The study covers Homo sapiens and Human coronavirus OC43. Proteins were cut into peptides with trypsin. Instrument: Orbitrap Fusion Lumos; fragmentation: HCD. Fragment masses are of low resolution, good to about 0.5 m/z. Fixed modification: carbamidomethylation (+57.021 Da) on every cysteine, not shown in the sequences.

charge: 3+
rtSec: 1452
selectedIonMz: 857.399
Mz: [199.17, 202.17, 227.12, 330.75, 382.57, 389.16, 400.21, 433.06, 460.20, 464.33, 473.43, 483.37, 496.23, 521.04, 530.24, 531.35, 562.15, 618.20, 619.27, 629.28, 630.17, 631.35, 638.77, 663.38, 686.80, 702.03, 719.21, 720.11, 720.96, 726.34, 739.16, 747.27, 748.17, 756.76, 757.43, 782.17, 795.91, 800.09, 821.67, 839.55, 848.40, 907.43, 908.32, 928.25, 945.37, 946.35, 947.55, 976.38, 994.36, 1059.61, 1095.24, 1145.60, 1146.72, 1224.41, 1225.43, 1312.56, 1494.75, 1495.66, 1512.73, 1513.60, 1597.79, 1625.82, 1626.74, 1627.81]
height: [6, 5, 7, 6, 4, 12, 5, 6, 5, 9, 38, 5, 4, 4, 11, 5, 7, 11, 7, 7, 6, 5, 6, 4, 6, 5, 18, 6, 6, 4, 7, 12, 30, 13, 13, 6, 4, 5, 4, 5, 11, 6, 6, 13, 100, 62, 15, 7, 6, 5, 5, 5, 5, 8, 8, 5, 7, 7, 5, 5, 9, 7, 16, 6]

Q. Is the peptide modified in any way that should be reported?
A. Nope.

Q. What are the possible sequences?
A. {"YRLEGQCSTESNSLPETSAANQK": 0.99}

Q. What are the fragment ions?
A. 389.16 y3; 460.20 y4; 618.20 y6; 719.21 y7; 848.40 y8; 945.37 y9; 473.43 y9^2; 530.24 y10^2; 1145.60 y11; 433.06 b3; 562.15 b4; 619.27 b5; 747.27 b6; 907.43 b7; 994.36 b8; 1224.41 b10; 756.76 b13^2; 464.33 y9-18^2; 748.17 b13-18^2 or b13-17^2; 720.11 y7+i; 946.35 y9+i

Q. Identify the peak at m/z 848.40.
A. m/z: 848.40 | Ion: y8 | Description: the last 8 residues (ETSAANQK), charge 1+